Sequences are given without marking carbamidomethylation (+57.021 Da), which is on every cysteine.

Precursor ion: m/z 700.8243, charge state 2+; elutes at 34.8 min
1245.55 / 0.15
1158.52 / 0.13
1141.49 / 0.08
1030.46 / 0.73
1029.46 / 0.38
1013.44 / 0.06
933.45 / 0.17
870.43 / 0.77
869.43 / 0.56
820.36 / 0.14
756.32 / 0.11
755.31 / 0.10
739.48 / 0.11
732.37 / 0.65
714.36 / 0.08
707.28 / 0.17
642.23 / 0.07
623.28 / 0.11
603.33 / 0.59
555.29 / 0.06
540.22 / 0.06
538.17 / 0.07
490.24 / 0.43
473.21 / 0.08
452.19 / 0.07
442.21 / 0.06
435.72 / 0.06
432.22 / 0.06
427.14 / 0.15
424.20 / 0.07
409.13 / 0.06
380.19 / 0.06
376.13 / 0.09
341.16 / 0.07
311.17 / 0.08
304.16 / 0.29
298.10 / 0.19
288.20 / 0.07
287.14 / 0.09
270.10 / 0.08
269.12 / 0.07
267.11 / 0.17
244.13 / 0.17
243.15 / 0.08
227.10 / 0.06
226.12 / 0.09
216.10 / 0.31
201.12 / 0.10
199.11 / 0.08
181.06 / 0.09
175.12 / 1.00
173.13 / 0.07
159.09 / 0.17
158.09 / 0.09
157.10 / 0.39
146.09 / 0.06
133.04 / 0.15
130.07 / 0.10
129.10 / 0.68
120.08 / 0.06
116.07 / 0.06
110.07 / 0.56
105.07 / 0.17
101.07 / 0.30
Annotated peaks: y1 +R 175.12; y2 +E 304.16; y3 +W 490.24; y4 +L 603.33; y5 +E 732.37; y6 +H 869.43; y7 +C 1029.46; b1 +[+43.0058]-L 157.10; b2 +S 244.13; y1-NH3 158.09; y2-NH3 287.14; y3-NH3 473.21; y5-H2O 714.36; b2-H2O 226.12; a1 129.10; SQ internal 216.10; HE internal 267.11; CH-CO internal 270.10; CH internal 298.10; SQC internal 376.13; HEL internal 380.19; CHE-H2O internal 409.13; CHE internal 427.14; CHEL internal 540.22; imm Q 101.07; imm H 110.07; imm C(cam) 133.04; imm W 159.09
First choice: [+43.0058]-LSQCHELWER
Reliability: firm, 99%
Elemental formula: C59H89N19O19S; Theoretical neutral mass: 1399.6303 Da; Cleavages seen: 9 of 9; Protein: T-cell surface glycoprotein CD5 (CD5, P06127); Protein positions: 347-356; Protein's organism: Homo sapiens; Precursor neutral mass: 1399.634 Da; Order not shown by the fragments: none

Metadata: Sampled organism(s): Homo sapiens. Sample conditions: clinical group: histologically normal; time: adult; material: CD4+ T cells; extract: basic reversed-phase peptide fractionation; method: basic reversed-phase fractionation, LTQ Orbitrap Velos; fraction: 01. Digestion: trypsin. Fragmented using HCD.